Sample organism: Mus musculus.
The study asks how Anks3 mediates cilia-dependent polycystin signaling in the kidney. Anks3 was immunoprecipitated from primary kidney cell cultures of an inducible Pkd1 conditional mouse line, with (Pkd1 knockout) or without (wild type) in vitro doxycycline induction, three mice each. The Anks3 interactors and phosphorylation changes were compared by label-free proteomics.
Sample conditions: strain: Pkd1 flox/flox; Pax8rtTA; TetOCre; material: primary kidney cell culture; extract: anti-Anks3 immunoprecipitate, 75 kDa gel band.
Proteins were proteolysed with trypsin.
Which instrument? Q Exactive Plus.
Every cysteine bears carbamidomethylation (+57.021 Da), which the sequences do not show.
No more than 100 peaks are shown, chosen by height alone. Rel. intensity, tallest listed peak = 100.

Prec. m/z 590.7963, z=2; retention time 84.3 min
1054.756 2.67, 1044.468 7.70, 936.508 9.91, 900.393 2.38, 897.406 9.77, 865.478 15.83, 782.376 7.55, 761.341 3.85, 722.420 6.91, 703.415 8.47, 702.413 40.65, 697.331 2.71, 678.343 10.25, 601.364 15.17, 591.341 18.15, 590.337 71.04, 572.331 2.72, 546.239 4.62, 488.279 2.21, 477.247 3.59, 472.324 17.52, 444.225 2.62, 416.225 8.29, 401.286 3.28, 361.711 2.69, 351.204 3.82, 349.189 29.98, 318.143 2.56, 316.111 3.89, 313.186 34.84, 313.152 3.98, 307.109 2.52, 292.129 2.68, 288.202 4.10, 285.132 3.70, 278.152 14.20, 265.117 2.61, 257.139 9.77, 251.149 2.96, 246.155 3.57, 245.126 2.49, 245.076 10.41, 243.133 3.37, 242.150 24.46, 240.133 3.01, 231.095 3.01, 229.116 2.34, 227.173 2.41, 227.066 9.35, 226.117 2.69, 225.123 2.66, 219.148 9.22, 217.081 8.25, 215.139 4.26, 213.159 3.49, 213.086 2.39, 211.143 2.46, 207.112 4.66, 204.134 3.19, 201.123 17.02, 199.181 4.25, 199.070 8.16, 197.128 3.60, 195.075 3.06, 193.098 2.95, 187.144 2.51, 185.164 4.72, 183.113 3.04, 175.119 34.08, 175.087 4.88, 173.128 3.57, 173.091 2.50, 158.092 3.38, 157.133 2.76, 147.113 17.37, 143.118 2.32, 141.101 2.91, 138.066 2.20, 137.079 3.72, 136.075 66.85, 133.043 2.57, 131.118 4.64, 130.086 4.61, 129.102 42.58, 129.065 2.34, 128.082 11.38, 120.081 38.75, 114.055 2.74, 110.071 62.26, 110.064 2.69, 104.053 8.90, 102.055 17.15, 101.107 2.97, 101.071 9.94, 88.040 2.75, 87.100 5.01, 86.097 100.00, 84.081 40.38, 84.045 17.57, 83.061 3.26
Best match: EDAYTEALLR
Estimated probability: 0.99
Other possibilities: nothing close
Modified residues: none
Chemical formula: C51H81N13O19
Monoisotopic mass: 1179.5772 Da
Precursor mass error: +0.7 ppm
Bonds covered: 8 of 9
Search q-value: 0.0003
Protein match: Protein KHNYN (Khnyn, Q80U38)
Taxon: Mus musculus
Neutral mass: 1179.578 Da
Residues whose order the peaks leave open: E1-D2
Ions assigned:
y1 175.12
y2 288.20
y3 401.29
y4 472.32
y5 601.36
y6 702.41
y7 865.48
y8 936.51
b2 245.08
b3 316.11
y1-NH3 158.09
b2-H2O 227.07
a1 102.06
a2 217.08
Imm-E-H2O 84.05
Imm-L/I 86.10
Imm-D 88.04
Imm-Y 136.08
Imm-L/I M+1 87.10
Imm-Y M+1 137.08
y6 M+1 703.42